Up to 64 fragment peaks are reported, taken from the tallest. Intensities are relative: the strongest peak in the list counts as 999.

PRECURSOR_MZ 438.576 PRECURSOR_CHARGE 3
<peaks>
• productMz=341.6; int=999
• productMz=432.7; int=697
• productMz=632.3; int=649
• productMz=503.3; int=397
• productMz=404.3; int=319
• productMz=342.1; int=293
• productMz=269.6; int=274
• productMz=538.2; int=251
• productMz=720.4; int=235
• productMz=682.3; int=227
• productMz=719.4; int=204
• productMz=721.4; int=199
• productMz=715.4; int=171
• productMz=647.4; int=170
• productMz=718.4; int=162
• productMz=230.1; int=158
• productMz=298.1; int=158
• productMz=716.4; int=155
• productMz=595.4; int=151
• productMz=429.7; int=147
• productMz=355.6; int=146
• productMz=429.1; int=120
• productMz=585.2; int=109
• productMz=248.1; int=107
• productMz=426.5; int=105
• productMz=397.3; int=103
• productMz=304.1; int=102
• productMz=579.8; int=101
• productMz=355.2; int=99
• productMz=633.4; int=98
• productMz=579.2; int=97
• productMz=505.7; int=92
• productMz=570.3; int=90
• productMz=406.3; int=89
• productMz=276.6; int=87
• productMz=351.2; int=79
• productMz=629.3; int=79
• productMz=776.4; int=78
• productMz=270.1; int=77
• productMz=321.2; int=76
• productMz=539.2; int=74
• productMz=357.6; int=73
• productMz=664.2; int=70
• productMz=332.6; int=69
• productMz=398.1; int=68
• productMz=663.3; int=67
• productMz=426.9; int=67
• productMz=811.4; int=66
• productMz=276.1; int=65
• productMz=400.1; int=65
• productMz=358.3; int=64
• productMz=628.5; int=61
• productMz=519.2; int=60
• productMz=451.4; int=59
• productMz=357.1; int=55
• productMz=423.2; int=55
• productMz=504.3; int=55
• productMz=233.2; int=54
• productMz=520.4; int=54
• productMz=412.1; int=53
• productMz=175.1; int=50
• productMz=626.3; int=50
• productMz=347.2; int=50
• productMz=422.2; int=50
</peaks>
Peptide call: (tmtpro)-VVESGPHER
Match confidence: 99%
Mods: a TMTpro tag on the N-terminus; Calculated monoisotopic mass: 1312.7060 Da; Share of listed intensity explained: 58%; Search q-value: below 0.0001; Protein match: ABC transporter, transmembrane region:ABC transporter (KY5_7955c, A0A291QNA9); Location: 596-604; Precursor neutral mass: 1312.706 Da
Peaks accounted for:
175.1  y1
269.6  y4^2
298.1  y5^2
304.1  y2
341.6  y6^2
351.2  b4-H2O^2
397.3  y7-H2O^2
404.3  b1
406.3  y7^2
423.2  y3-H2O
432.7  prec-H2O^3
503.3  b2
504.3  b2 M+1
505.7  b7^2
538.2  y4
539.2  y4 M+1
570.3  b8^2
595.4  y5
632.3  b3
633.4  b3 M+1
664.2  y6-H2O
682.3  y6
719.4  b4
776.4  b5
811.4  y7

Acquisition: Source organism: Streptomyces formicae. The sample: material: whole-cell biomass; medium: SFM agar; time: 5 days growth. The digesting enzyme was trypsin. Instrument = Orbitrap Eclipse; fragmentation = CID. The fragment scans are low resolution (about ±0.5 m/z).